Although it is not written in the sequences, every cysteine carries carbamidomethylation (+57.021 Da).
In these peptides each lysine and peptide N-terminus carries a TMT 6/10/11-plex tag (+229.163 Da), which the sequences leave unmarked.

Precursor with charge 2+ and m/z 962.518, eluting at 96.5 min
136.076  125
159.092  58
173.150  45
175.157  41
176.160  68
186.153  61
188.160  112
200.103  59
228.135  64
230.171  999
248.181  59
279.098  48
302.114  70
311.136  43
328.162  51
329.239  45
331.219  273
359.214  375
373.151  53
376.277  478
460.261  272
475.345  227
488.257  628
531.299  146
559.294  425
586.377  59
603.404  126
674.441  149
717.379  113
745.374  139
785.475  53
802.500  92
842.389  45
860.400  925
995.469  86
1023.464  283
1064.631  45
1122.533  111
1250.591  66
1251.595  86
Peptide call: EEAWDYVQAQVK
Estimated confidence: 99%
Lower-ranked matches: none
Modified residues: only the fixed ones | Elemental formula: C82[13C]8H136N18[15N]2O26 | Share of listed intensity explained: 93% | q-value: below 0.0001 | From protein: CD82 antigen (Cd82, P40237) | Protein positions: 137-148 | Taxon: Mus musculus | Order not shown by the fragments: none
Fragment ions: y1+ (376.28) | y2+ (475.35) | y3+ (603.40) | y4+ (674.44) | y5+ (802.50) | y7+ (1064.63) | b1+ (359.21) | b2+ (488.26) | b3+ (559.29) | b4+ (745.37) | b5+ (860.40) | b6+ (1023.46) | b7+ (1122.53) | b8+ (1250.59) | y3-NH3+ (586.38) | y5-NH3+ (785.48) | b5-H2O+ (842.39) | a1+ (331.22) | a2+ (460.26) | a3+ (531.30) | a4+ (717.38) | a6+ (995.47) | internal QA (200.10) | internal VQ (228.14) | internal DY (279.10) | internal WD (302.11) | internal QAQ (328.16) | internal AWD (373.15) | Imm-Y (136.08) | Imm-W (159.09) | tag ion (230.17) | b8+ 13C (1251.60)

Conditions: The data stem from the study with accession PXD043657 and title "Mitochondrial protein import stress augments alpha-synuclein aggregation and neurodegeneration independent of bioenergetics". Sample source (organism): Mus musculus. Sample conditions: material: spinal cord, Triton X-100 insoluble fraction; extract: 0.5% Triton X-100 insoluble fraction. Protein cleavage by trypsin. MS used: Orbitrap Fusion Lumos.